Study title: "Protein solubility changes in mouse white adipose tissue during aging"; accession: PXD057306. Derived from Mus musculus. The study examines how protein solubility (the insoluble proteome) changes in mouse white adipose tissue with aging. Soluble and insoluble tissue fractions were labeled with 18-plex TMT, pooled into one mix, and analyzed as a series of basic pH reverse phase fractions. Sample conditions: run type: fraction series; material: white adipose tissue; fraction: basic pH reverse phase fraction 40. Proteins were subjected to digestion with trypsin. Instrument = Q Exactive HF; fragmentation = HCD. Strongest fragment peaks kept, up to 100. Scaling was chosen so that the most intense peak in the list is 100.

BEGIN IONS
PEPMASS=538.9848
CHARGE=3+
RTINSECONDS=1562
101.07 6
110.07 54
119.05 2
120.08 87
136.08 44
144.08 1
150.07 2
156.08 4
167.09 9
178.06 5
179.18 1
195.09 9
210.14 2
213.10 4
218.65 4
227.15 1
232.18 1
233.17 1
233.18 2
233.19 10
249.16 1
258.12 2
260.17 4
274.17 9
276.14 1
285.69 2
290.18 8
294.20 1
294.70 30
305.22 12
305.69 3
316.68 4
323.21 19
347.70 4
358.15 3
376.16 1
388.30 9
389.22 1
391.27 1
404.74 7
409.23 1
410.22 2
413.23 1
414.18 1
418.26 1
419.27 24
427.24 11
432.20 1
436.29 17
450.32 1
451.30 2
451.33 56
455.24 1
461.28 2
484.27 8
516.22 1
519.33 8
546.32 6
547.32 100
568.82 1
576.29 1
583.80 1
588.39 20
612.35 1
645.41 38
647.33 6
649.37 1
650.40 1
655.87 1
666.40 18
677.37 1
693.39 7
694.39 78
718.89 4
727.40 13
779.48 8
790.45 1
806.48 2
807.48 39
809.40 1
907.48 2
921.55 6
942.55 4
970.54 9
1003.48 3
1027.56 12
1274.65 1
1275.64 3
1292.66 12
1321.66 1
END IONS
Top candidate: (+304.21)-NQFLYGHK(+304.21)
Estimated confidence: 99%
Alternatives: none
Chemical formula: C63[13C]14H117N15[15N]4O18; Monoisotopic mass: 1613.9175 Da; Backbone bonds with an ion: 7 of 7; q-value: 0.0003; Source protein: Seminal vesicle secretory protein 3A (Svs3a, F2Z472); Neutral mass: 1613.933 Da; Residues the ladder does not order: none
Peak identities:
101.07,imm. Q
110.07,imm. H
120.08,imm. F
136.08,imm. Y
167.09,internal GH-CO
195.09,internal GH
276.14,internal QF
294.70,y2++
323.21,y3++
358.15,internal YGH
391.27,a1+
404.74,y4++
419.27,b1+
451.33,y1+
461.28,y5++
519.33,a2+
547.32,b2+
588.39,y2+
645.41,y3+
666.40,a3+
677.37,b3-NH3+
694.39,b3+
779.48,a4+
790.45,b4-NH3+
807.48,b4+
921.55,y5+
942.55,a5+
970.54,b5+
1027.56,b6+